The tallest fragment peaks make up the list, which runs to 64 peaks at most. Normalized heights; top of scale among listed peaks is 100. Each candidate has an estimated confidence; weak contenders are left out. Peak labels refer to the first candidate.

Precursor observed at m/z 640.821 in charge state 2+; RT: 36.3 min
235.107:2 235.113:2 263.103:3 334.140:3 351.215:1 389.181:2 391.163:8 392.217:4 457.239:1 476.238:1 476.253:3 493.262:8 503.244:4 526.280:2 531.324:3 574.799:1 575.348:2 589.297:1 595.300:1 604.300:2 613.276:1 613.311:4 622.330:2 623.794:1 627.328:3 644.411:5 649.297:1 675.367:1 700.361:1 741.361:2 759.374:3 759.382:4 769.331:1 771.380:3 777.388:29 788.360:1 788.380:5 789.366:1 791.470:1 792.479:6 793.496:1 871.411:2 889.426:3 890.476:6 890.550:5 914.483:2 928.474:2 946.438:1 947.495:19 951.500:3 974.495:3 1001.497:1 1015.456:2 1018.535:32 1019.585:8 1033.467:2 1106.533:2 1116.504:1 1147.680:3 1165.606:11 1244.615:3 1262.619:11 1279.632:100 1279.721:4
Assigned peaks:
235.107,a2
263.103,b2
334.140,b3
391.163,b4
392.217,y4
476.238,y5-NH3
493.262,y5
574.799,y11-NH3++
622.330,y6-H2O
759.382,y7-H2O
777.388,y7
788.380,b7
871.411,b8-H2O
889.426,b8
890.476,y8
946.438,b9
947.495,y9
1001.497,y10-NH3
1015.456,b10-H2O
1018.535,y10
1033.467,b10
1116.504,b11-H2O
1165.606,y11
Top candidate: DFAGLHFTGSTK [secure]
PTMs: none | Theoretical neutral mass: 1279.6197 Da | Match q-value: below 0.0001 | Protein: L-glutamate gamma-semialdehyde dehydrogenase (pruA, A0A3M7TFQ5) | Organism: Chryseobacterium nematophagum | Residues whose order the peaks leave open: H6-F7, T11-K12
Likely interfering peptide: MKEVFIVSAVR (2+), giving y5 531.324, y6 644.411, y8 890.550, y9 1019.585, y10 1147.680

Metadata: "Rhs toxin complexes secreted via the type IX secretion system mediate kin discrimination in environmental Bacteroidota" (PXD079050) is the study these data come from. Sample from Chryseobacterium nematophagum. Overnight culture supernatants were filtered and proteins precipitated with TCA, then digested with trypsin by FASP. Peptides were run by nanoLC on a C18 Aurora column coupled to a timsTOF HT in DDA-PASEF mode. Recorded for this sample: material: culture supernatant (secreted proteins); time: overnight culture; extract: TCA precipitation. Enzyme used for proteolysis: trypsin. Data were collected on timsTOF HT.